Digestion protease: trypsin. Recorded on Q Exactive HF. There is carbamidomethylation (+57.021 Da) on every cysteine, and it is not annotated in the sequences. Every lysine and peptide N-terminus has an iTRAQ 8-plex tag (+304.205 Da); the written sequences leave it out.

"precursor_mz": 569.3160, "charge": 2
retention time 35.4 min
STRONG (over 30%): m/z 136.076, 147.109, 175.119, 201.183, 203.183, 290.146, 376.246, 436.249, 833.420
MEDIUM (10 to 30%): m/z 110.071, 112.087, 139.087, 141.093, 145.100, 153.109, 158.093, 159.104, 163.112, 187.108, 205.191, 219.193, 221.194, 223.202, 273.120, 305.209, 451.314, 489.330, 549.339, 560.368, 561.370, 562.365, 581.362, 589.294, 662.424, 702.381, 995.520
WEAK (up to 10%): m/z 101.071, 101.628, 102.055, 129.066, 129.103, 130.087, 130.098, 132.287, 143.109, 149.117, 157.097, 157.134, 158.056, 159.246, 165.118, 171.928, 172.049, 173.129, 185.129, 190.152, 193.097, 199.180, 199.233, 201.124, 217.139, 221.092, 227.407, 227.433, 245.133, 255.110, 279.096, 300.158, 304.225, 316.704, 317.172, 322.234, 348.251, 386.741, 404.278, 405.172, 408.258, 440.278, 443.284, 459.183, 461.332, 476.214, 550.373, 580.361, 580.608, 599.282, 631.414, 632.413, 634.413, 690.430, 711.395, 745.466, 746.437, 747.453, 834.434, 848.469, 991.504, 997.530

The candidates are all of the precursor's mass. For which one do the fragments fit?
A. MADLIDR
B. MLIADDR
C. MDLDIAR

Answer: B
The b and y ions that match come to 5 for A, 9 for B and 3 for C.

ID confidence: 99%
Peak labels: y(2) (290.15) | y(1) (175.12) | b(1) (436.25) | b(2) (549.34) | y(6) (702.38) | y(2)-NH3 (273.12) | y(5) (589.29) | immonium R-NH3 (112.09) | b(3) (662.42) | y(1)-NH3 (158.09) | y(4)-NH3 (459.18) | y(3) (405.17) | y(4) (476.21) | a(1) (408.26) | int IAD (300.16)